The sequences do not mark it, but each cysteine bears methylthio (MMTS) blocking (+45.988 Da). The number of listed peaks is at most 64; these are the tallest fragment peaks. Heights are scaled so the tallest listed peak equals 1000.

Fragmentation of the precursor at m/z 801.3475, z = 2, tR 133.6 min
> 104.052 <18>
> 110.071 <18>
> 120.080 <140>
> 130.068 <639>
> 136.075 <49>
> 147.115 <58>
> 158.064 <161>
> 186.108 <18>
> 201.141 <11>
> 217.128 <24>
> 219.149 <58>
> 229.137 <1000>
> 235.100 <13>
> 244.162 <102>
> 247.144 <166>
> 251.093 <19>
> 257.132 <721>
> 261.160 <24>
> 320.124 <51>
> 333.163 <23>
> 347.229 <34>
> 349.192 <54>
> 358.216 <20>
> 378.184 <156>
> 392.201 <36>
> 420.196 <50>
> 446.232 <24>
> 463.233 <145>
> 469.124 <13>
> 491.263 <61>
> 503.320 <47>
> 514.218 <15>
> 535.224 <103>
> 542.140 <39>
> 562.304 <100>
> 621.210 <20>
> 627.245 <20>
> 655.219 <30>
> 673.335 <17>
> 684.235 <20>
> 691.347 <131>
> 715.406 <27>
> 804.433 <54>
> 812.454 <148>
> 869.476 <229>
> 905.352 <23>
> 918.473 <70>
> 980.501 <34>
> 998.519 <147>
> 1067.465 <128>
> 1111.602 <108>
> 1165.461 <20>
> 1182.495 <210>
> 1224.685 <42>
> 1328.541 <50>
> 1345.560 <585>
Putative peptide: [Delta:H(2)C(2)]-MVYDCNIEVNAMK
Conf.: high
Mods: an acetaldehyde adduct on the N-terminus; Calculated mass: 1600.6758 Da; Error: +2.9 ppm; Intensity explained: 70%; Protein's organism: Heligmosomoides polygyrus; Precursor neutral mass: 1600.680 Da
Labelled peaks:
m/z 147.12: y1+
m/z 349.19: y3+
m/z 463.23: y4+
m/z 562.30: y5+
m/z 691.35: y6+
m/z 804.43: y7+
m/z 918.47: y8+
m/z 1067.47: y9+
m/z 1182.50: y10+
m/z 1345.56: y11+
m/z 158.06: b1+
m/z 257.13: b2+
m/z 420.20: b3+
m/z 535.22: b4+
m/z 673.34: y6-H2O+
m/z 1165.46: y10-NH3+
m/z 1328.54: y11-NH3+
m/z 130.07: a1+
m/z 229.14: a2+
m/z 392.20: a3+
m/z 542.14: internal YDCN
m/z 104.05: immonium M
m/z 136.08: immonium Y

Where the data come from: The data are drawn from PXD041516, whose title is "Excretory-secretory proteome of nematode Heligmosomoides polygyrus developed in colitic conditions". Sample origin: Heligmosomoides polygyrus bakeri. Recorded for this sample: material: excretory-secretory products; time: L4 stage (6 days post infection). Protease for the digest: trypsin. Data acquired on LTQ Orbitrap Elite.